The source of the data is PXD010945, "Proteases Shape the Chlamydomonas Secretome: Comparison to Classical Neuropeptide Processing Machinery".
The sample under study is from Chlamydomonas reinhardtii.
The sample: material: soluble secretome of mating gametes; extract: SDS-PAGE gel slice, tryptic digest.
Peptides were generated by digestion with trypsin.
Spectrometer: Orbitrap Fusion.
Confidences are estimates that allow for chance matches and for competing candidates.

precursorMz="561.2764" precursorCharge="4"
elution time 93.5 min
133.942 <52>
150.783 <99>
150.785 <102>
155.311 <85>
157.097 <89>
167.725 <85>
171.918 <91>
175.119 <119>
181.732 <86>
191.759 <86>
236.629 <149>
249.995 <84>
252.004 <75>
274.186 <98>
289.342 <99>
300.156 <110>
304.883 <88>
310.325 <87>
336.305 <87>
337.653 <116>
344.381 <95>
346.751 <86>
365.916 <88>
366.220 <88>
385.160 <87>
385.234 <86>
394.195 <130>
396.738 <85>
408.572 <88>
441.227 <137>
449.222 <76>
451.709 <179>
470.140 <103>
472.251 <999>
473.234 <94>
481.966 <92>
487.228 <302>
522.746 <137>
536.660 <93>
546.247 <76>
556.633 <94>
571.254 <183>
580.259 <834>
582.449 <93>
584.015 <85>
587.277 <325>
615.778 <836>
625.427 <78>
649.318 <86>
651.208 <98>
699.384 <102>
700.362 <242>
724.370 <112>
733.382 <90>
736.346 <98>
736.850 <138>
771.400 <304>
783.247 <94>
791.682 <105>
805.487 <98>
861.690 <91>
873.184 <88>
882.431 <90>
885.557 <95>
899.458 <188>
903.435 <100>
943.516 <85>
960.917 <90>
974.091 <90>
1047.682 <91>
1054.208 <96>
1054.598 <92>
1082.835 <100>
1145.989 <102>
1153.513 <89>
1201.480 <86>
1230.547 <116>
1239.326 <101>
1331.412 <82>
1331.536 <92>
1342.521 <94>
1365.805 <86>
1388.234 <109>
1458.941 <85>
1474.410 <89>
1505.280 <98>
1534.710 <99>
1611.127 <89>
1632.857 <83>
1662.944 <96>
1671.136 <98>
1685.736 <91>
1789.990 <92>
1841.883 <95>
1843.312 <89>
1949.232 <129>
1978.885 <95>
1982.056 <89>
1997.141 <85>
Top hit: DHHGVQLDAADAIQAIDPAER
P(correct): 99%
Competing matches: n/a
Mods: none
Molecular formula: C94H148N30O34
Monoisotopic mass: 2241.0774 Da
Cleavages seen: 14 of 20
Neutral mass: 2241.076 Da
Stretches of unproven order: D1-V5, P18-E20
Assigned peaks: 175.119 y1, 472.251 y4, 236.629 y4^2+, 587.277 y5, 700.362 y6, 771.400 y7, 899.458 y8, 546.247 b5, 337.653 b6^2+, 394.195 b7^2+, 451.709 b8^2+, 487.228 b9^2+, 522.746 b10^2+, 580.259 b11^2+, 1230.547 b12, 615.778 b12^2+, 736.346 b14^2+, 882.431 y8-17, 441.227 y8-18^2+, 571.254 b11-18^2+, 157.097 internal-GV, 300.156 internal-LDA, 736.850 b14^2+ isotope